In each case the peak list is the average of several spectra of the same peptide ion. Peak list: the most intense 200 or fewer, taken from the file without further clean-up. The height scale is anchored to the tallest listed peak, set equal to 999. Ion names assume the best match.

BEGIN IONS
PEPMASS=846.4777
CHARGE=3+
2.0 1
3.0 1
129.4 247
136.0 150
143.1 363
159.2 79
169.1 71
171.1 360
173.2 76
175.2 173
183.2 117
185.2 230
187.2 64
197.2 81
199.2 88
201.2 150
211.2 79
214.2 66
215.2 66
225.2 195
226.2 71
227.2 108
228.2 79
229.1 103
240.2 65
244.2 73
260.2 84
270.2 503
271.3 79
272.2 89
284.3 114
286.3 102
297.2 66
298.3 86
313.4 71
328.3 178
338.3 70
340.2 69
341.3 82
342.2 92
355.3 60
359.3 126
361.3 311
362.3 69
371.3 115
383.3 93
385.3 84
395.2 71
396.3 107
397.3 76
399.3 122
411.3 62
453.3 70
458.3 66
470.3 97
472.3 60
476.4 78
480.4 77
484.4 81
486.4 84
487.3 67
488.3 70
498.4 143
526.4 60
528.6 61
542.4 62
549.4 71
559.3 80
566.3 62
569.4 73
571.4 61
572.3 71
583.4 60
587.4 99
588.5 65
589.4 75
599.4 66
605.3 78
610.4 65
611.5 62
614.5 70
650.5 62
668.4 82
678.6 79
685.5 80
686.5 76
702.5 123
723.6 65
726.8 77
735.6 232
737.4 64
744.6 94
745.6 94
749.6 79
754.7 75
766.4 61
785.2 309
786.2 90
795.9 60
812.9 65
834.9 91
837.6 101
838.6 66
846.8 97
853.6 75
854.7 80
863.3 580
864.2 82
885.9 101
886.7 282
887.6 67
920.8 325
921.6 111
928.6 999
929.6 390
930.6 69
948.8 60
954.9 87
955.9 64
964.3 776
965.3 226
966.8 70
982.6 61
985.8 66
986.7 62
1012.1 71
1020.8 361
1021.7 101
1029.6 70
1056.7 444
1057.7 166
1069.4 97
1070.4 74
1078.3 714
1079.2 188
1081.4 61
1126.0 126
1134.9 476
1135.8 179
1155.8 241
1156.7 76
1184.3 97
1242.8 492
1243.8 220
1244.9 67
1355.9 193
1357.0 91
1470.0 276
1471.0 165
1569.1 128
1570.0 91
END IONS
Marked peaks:
y1: 175.2
y3: 361.3
y4: 476.4
y5: 589.4
y6: 702.5
y8: 928.6
y9: 1056.7
y10: 1155.8
y11: 1242.8
y12: 1355.9
y12 2+: 678.6
y13: 1470.0
y13 2+: 735.6
y14: 1569.1
y14 2+: 785.2
y15 2+: 834.9
y16 2+: 863.3
y17 2+: 920.8
y18 2+: 964.3
y19 2+: 1020.8
y20 2+: 1078.3
y21 2+: 1134.9
y22 2+: 1184.3
b2: 171.1
b3: 270.2
b4: 383.3
b5: 498.4
y4-H2O: 458.3
y5-H2O: 571.4
y6-NH3: 685.5
b5-H2O: 480.4
a2: 143.1
a4: 355.3
y3 M+1: 362.3
y8 M+1: 929.6
y9 M+1: 1057.7
y10 M+1: 1156.7
y11 M+1: 1243.8
y12 M+1: 1357.0
y13 M+1: 1471.0
y14 M+1: 1570.0
Possible sequences: {"GLVLDLSDGVVNLSVKPELIDSVR": "99%"}
Modified residues: none
Order taken from the database: G1-L2, P17-E18, S22-V23

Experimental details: The sample analysed here came from Zea mays. The technique used to fragment the peptides was HCD. Low-resolution MS/MS; allow 0.5 m/z on fragment masses.